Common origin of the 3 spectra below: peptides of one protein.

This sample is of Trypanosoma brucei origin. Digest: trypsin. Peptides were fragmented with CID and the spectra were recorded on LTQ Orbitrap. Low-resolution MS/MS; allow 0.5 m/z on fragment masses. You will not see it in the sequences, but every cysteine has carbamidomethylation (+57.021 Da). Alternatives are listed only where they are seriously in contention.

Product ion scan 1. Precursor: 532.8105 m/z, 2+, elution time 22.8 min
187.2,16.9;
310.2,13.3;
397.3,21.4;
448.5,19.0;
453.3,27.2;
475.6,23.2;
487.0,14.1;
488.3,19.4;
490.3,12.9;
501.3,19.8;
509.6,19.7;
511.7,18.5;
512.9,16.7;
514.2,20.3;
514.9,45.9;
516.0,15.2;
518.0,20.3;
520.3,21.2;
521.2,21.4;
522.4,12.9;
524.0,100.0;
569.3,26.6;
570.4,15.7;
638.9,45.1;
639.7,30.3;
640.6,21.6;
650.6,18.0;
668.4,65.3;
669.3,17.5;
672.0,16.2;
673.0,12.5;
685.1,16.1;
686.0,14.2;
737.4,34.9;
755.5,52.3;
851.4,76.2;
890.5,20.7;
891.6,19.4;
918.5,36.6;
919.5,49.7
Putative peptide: RGEILVSYK
Estimated confidence: 0.98
Ion assignments:
- y2, 310.2
- y3, 397.3
- y7, 851.4
- b5, 569.3
- b6, 668.4
- b7, 755.5
- b8, 918.5
- b7-H2O, 737.4
- y8-H2O or a8, 890.5
- parent-H2O++, 524.0
- b6 isotope, 669.3

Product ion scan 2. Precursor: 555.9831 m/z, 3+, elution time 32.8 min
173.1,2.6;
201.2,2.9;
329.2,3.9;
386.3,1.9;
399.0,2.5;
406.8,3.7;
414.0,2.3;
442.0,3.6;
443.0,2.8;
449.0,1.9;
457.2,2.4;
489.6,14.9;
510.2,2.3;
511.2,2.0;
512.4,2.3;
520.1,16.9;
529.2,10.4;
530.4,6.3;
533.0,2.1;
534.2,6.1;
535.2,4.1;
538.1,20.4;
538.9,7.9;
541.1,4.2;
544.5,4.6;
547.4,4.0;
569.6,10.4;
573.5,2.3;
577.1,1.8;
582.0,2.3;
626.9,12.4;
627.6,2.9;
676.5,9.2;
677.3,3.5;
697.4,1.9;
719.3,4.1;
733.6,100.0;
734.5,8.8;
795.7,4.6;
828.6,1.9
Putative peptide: SINVDPRDPVSVLVR
Estimated confidence: 0.99
Ion assignments:
- y5, 573.5
- y10++, 569.6
- y11++, 626.9
- y12++, 676.5
- y13++, 733.6
- b2, 201.2
- b5, 529.2
- b10++, 547.4
- a2, 173.1
- y13+++ or b9-NH3++, 489.6

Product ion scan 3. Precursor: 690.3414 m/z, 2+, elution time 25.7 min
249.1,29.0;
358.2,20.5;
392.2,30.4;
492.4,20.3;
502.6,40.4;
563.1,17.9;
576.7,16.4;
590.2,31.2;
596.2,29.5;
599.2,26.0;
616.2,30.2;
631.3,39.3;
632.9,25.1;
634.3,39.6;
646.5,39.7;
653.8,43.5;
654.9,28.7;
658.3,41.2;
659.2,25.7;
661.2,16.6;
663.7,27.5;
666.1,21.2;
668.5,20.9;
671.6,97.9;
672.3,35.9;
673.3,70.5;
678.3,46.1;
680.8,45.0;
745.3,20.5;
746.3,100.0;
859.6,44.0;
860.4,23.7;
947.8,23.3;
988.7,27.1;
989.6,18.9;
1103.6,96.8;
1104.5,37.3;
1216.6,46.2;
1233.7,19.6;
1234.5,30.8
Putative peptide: YLDELDEQQVK
Estimated confidence: 0.99
Ion assignments:
- y4, 502.6
- y5, 631.3
- y6, 746.3
- y7, 859.6
- y8, 988.7
- y9, 1103.6
- y10, 1216.6
- b3, 392.2
- b5, 634.3
- b10, 1233.7
- a2, 249.1
- y8 isotope, 989.6
- y9 isotope, 1104.5

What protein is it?
C2 domain-containing protein (Tb07.28B13.500, Q57WH0).

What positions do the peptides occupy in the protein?
SINVDPRDPVSVLVR (139-153), RGEILVSYK (562-570), YLDELDEQQVK (697-707).

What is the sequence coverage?
The peptides include 35 of the 1241 residues of the protein (3%).